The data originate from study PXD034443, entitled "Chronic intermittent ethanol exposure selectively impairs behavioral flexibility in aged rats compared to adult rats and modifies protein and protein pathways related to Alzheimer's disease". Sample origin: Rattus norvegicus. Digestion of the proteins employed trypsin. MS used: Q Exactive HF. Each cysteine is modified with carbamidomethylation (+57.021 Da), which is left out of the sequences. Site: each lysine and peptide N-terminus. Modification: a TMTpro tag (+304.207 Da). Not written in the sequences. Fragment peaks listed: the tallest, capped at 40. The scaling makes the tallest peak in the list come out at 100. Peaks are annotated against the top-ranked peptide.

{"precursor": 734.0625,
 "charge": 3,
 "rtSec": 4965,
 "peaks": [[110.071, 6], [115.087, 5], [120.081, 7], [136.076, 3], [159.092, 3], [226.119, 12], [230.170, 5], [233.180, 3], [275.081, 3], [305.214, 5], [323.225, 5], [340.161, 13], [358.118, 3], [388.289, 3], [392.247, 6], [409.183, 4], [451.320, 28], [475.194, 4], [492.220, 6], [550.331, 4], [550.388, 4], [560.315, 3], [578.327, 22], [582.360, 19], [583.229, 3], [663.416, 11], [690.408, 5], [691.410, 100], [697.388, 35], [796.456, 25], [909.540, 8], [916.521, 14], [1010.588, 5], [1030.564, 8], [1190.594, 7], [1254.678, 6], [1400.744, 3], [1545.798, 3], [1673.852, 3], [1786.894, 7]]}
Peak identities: 451.32: y1; 582.36: y2; 697.39: y3; 796.46: y4; 909.54: y5; 1010.59: y6; 392.25: b1; 578.33: b2; 691.41: b3; 916.52: b5; 1030.56: b6; 1190.59: b7; 560.32: b2-18; 550.33: a2; 663.42: a3; 226.12: internal PQ; 275.08: internal NC; 340.16: internal PQN; 159.09: imm(W); 305.21: tag ion
Top hit: SWLPQNCTLVDMK
Match confidence: secure
Elemental formula: C85[13C]14H160N20[15N]4O27S2; Calculated monoisotopic mass: 2199.1677 Da; Error: -0.9 ppm; Intensity explained: 80%; Measured neutral mass: 2199.166 Da; Residues the ladder does not order: P4-Q5